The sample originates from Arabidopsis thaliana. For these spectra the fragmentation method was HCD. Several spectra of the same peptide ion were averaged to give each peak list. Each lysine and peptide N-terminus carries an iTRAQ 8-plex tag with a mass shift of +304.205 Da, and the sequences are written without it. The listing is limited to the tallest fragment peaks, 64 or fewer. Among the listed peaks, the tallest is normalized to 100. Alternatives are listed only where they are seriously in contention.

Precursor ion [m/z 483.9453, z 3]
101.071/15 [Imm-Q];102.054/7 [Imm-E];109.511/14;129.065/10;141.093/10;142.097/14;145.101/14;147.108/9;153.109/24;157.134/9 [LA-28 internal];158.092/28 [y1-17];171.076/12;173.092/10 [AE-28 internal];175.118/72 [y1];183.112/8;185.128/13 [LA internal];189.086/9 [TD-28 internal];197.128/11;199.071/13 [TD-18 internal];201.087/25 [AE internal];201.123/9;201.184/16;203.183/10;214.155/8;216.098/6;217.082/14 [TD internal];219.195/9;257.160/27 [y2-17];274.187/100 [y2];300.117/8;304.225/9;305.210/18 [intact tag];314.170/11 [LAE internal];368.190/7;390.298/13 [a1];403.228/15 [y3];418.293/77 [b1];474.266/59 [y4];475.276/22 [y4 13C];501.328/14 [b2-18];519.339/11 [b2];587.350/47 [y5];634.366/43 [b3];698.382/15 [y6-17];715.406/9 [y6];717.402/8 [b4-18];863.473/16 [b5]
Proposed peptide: LTDTQLAEVR [high]
Modified residues: only the fixed ones
Chemical formula: C55[13C]7H108N17[15N]O21
Calculated mass: 1448.8142 Da
Intensity explained: 77%